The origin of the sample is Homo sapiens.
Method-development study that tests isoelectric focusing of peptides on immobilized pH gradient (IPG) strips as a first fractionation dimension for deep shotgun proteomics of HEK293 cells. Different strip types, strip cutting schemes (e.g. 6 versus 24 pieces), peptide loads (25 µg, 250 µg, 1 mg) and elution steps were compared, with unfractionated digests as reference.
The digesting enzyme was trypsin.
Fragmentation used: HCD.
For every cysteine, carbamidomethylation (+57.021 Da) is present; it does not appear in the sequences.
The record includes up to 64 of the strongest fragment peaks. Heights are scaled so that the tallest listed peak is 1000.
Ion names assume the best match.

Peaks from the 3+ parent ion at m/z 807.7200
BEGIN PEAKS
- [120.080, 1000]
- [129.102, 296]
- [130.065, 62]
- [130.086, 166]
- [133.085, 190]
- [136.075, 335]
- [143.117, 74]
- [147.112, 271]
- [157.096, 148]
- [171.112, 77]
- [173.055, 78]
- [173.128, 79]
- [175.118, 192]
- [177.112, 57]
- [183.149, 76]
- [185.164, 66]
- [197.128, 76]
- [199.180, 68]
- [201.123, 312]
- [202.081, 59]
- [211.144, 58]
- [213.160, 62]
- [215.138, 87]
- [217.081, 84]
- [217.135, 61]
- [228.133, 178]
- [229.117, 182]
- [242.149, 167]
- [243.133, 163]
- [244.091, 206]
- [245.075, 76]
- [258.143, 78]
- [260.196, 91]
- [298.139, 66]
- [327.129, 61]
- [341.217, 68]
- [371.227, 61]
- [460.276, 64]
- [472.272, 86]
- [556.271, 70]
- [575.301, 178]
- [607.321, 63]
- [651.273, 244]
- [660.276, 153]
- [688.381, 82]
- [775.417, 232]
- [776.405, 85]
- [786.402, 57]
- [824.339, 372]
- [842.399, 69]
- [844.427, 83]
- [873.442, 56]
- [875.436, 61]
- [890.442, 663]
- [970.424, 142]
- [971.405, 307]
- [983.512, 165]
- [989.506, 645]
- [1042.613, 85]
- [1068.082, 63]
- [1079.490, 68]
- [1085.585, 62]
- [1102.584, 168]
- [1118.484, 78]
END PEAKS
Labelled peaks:
147.112 → y1 +K
260.196 → y2 +L
460.276 → y4 +EA
575.301 → y5 +D
688.381 → y6 +L
775.417 → y7 +S
890.442 → y8 +D
989.506 → y9 +V
1102.584 → y10 +L
824.339 → b7
971.405 → b8 +F
1118.484 → b9 +F
660.276 → b11++ +NS
129.102 → y1-H2O
130.086 → y1-NH3
651.273 → b11-H2O++
173.128 → int(SL-CO)
185.164 → int(LV-CO)
201.123 → int(SL)
202.081 → int(NS)
213.160 → int(LV)
215.138 → int(LE-CO)
217.081 → int(DE-CO)
229.117 → int(LD)
243.133 → int(LE)
245.075 → int(DE)
120.080 → imm F
Sequence: EQ(+0.98)HDALEFFNSLVDSLDEALK
P(correct): 95%
Modified residues: deamidation on Q2; Molecular formula: C107H161N25O39; Monoisotopic mass: 2420.1384 Da; Explained intensity: 63%; Order taken from the database: E1-E7, N10-S11, E18-A19